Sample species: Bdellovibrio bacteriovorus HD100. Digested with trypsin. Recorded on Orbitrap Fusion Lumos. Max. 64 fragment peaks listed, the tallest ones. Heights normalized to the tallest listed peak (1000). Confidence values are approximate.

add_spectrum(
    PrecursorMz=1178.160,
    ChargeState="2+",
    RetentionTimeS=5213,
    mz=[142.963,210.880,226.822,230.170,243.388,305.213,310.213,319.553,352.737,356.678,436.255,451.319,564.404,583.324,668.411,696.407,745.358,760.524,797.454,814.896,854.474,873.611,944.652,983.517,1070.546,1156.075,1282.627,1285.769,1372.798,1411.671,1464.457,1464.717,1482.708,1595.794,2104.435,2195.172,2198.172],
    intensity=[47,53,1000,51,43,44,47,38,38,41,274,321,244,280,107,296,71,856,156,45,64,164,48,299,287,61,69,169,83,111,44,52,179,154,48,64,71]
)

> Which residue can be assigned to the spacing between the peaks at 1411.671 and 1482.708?
A residue mass of 71.037, that of alanine (A), matches the observed gap of 71.037.

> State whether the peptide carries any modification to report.
Yep: a TMTpro tag on the N-terminus and a TMTpro tag on K16.

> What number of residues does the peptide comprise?
The peptide is 16 residues long.

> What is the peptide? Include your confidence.
- (tmtpro)-MFITGESPDEALPVLK(tmtpro), 99%

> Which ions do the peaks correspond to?
451.319 y1 | 564.404 y2 | 760.524 y4 | 873.611 y5 | 944.652 y6 | 1285.769 y9 | 1372.798 y10 | 436.255 b1 | 583.324 b2 | 696.407 b3 | 797.454 b4 | 854.474 b5 | 983.517 b6 | 1070.546 b7 | 1282.627 b9 | 1411.671 b10 | 1482.708 b11 | 1595.794 b12 | 668.411 a3 | 310.213 internal-LPV | 305.213 intact tag